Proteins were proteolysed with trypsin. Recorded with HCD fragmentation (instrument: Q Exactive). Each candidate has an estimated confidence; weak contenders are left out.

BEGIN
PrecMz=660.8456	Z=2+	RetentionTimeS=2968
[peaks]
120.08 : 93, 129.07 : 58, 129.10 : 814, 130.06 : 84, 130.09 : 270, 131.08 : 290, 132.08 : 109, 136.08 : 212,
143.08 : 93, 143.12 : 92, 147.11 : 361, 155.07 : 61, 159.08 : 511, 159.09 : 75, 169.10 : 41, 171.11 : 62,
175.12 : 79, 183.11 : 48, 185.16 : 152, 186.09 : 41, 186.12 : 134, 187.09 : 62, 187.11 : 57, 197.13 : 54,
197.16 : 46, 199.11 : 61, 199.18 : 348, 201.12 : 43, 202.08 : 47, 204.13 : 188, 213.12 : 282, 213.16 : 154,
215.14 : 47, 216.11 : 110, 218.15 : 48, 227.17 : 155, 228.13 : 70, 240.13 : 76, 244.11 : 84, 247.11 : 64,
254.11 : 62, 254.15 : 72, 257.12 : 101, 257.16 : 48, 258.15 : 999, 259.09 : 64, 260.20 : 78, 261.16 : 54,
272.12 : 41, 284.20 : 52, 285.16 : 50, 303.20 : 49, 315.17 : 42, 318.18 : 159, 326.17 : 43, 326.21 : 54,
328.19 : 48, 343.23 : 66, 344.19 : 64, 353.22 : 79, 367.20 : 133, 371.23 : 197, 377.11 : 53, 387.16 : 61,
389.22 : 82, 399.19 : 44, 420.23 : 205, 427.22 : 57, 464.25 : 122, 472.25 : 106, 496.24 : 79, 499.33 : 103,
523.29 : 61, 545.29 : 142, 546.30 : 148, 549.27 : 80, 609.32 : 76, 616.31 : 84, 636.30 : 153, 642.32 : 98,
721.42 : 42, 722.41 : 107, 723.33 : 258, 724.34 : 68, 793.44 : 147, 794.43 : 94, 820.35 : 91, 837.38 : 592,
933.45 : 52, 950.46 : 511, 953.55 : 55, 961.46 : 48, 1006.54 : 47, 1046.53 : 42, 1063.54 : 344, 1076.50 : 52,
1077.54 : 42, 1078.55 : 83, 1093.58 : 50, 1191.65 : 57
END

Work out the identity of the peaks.
129.10 → y1-H2O+
130.09 → y1-NH3+
131.08 → a2+
143.12 → internal AV-CO
147.11 → y1+
159.08 → b2+
171.11 → internal AV
185.16 → internal VL-CO
199.18 → internal LL-CO
202.08 → internal NS
213.16 → internal VL
227.17 → internal LL
228.13 → internal LN
240.13 → b3-H2O+
258.15 → b3+
260.20 → y2+
284.20 → internal AVL
315.17 → internal LNS
343.23 → a4+
353.22 → b4-H2O+
371.23 → b4+
377.11 → internal SEC[+57.0215]
420.23 → y3+
549.27 → y4+
636.30 → y5+
820.35 → y7-NH3+
837.38 → y7+
950.46 → y8+
1046.53 → y9-NH3+
1063.54 → y9+

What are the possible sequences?
SAVLLNSSEC[+57.0215]LK
Reliability: 0.99